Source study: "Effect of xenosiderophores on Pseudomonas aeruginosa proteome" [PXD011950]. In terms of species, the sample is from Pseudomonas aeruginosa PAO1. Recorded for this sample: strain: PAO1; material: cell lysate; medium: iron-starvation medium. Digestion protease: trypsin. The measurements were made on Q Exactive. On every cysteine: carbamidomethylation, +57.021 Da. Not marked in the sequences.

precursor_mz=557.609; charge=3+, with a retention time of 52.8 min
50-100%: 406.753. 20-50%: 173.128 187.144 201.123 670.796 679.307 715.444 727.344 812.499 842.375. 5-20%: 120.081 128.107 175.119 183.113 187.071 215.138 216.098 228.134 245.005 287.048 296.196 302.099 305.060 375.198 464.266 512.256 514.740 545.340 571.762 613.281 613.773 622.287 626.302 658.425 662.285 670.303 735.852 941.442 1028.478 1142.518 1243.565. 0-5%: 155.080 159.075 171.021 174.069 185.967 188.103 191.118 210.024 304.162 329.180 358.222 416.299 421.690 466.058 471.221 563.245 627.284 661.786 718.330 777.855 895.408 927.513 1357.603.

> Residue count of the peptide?
The peptide has 15 residues.

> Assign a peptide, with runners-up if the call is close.
VTINTNSVDTNHAER, 99%

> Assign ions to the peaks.
842.375	y7
173.128	a2
679.307	y12 2+
727.344	y6
670.796	y12-NH3 2+
187.144	internal TI-CO
201.123	b2
1028.478	y9
622.287	y11 2+
941.442	y8
1142.518	y10
175.119	y1
216.098	internal NT
183.113	b2-H2O
670.303	y12-H2O 2+
571.762	y10 2+
375.198	y3
512.256	y4
626.302	y5
228.134	internal IN
735.852	y13 2+
296.196	b3-H2O
613.281	y11-H2O 2+
514.740	y9 2+
613.773	y11-NH3 2+
215.138	internal TI
1243.565	y11
304.162	y2
188.103	y3 2+
471.221	y8 2+
329.180	internal TIN
777.855	y14-NH3 2+
1357.603	y12
421.690	y7 2+
563.245	y10-NH3 2+

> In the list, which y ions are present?
y1, y2, y3, y4, y5, y6, y7, y8, y9, y10, y11, y12 and y13.

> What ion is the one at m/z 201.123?
The peak at m/z 201.123 belongs to b2, i.e. the first 2 residues (VT), charge 1+.

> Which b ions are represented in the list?
b2.

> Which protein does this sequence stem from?
UPF0312 protein PA0423 (PA0423, Q9I690), residues 74 to 88.